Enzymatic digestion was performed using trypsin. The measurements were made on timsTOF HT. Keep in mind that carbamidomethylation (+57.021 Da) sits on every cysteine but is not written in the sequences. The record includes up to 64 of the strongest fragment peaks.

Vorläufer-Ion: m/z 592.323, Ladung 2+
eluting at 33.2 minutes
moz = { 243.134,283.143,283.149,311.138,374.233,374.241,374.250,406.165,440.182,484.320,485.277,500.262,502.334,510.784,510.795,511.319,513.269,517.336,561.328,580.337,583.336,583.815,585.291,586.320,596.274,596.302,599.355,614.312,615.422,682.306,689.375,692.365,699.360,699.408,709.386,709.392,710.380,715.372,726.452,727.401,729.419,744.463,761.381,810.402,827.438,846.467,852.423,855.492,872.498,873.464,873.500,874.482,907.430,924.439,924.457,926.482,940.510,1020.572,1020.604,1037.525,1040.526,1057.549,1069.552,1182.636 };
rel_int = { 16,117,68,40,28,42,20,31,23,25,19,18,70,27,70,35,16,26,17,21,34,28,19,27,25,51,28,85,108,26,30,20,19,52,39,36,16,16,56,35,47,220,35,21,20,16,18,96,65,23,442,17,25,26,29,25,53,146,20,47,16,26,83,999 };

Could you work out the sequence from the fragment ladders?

The 2+ precursor at m/z 592.323 corresponds to a neutral mass of 1182.631 Da.

From the C-terminus, the y series, with water plus one proton (19.018) as its origin:
y? 374.241: +355.223 = a gap, not read here
y? 502.334: +128.093 = K
y? 615.422: +113.088 = L/I
y? 744.463: +129.041 = E
y? 873.500: +129.037 = E
y? 1020.572: +147.072 = F
Final y -> MH+: 163.07 = Y

Stepping through the b ions from the N-terminus, beginning from a proton (1.007):
b2 311.138: +310.131 = a gap that may be F + Y (this step gives no order)
b3 440.182: +129.044 = E
b5 682.306: +242.124 = a gap that may be E + L/I, or K + N (this step gives no order)
b6 810.402: +128.096 = K
b7 924.439: +114.037 = N
b8 1037.525: +113.086 = L/I
Subtracting water and the last b ion from MH+: 128.10 = K

The peptide comes out as YFEELKNIK, calculated mass 1182.628 Da. Note that the steps do not separate L from I.

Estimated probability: 0.99
Ions assigned: 243.134 (EL internal); 283.143 (a2); 311.138 (b2); 374.241 (y3); 440.182 (b3); 484.320 (y4-H2O); 502.334 (y4); 510.795 (y8^2); 583.815 (precursor-NH3^2); 615.422 (y5); 682.306 (b5); 726.452 (y6-H2O); 744.463 (y6); 810.402 (b6); 855.492 (y7-H2O); 873.500 (y7); 907.430 (b7-NH3); 924.439 (b7); 1020.572 (y8); 1037.525 (b8)